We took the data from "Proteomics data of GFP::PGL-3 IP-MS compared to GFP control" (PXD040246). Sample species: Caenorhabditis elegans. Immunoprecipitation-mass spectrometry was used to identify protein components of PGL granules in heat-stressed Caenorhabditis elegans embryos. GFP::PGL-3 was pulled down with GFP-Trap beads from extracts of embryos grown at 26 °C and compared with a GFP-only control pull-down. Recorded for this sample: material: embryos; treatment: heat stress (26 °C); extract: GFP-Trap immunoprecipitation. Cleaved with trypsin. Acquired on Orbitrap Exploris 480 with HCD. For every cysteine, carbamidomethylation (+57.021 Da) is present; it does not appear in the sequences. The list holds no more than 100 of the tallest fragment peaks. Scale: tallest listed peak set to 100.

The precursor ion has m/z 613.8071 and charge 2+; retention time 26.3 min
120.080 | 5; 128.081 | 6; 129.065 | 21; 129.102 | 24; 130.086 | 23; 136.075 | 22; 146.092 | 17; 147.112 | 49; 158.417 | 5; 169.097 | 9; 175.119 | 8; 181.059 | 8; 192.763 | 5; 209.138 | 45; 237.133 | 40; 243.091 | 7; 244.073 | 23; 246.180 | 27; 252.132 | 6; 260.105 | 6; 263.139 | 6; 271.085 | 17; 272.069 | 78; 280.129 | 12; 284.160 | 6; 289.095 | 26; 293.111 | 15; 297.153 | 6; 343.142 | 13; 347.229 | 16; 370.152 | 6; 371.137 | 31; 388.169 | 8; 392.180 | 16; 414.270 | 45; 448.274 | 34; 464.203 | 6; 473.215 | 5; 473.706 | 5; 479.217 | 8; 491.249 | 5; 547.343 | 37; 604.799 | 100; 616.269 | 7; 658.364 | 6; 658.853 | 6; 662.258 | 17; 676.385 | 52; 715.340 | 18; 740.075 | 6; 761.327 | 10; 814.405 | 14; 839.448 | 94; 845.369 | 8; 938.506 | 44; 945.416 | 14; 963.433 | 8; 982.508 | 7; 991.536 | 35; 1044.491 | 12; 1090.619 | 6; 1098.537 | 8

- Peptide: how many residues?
  The peptide is 10 residues long.

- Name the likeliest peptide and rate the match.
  {"QCVYEVTTVK": "high"}

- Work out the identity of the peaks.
  604.799 -> p-H2O(2+), 839.448 -> y7, 272.069 -> b2-NH3, 676.385 -> y6, 147.112 -> y1, 547.343 -> y5, 448.274 -> y4, 371.137 -> b3-NH3, 246.180 -> y2, 289.095 -> b2, 129.102 -> y1-H2O, 130.086 -> y1-NH3, 136.075 -> immonium Y, 662.258 -> b5-H2O, 271.085 -> b2-H2O, 392.180 -> VYE internal, 347.229 -> y3, 293.111 -> YE internal, 761.327 -> b6-H2O, 1098.537 -> y9, 260.105 -> CV internal, 370.152 -> b3-H2O, 263.139 -> VY internal, 491.249 -> VYEV internal

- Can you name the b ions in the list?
  b2.

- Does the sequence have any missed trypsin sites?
  No.

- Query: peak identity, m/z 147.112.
  m/z 147.112, ion y1, the last residue (K), charge 1+.

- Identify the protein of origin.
  DNA topoisomerase (top-3b, H1UBJ9), residues 424 to 433.